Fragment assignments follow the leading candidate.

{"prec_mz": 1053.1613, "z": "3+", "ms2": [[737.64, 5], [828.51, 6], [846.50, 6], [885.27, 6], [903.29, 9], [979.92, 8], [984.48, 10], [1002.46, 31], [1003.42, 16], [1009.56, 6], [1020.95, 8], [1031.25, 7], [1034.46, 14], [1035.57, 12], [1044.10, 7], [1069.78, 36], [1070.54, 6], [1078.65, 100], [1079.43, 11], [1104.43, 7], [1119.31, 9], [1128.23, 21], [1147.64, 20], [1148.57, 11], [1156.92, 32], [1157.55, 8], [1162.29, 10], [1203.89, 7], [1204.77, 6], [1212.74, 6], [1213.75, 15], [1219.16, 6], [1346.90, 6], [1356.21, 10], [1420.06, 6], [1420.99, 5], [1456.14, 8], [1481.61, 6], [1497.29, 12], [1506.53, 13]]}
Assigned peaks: b9 846.50, b10 903.29, b11-H2O 984.48, b11 1002.46, b11 13C 1003.42, y20-H2O(2+) 1020.95, y10 1034.46, y21(2+) 1078.65, y22(2+) 1128.23, y11 1147.64, y11 13C 1148.57, y23(2+) 1156.92, b24(2+) 1162.29, b25(2+) 1212.74, b29(2+) 1420.06, b30(2+) 1456.14, b31-H2O(2+) 1497.29, b31(2+) 1506.53
Peptide: DASAESTALGVPTTASDSDFSIAQTNTAEATK (possible, 60%)

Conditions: Species in the dataset: Bathymodiolus thermophilus and Bathymodiolus azoricus. The sample: material: gill tissue. Digest: trypsin. MS2 resolution: low (0.5 m/z tolerance).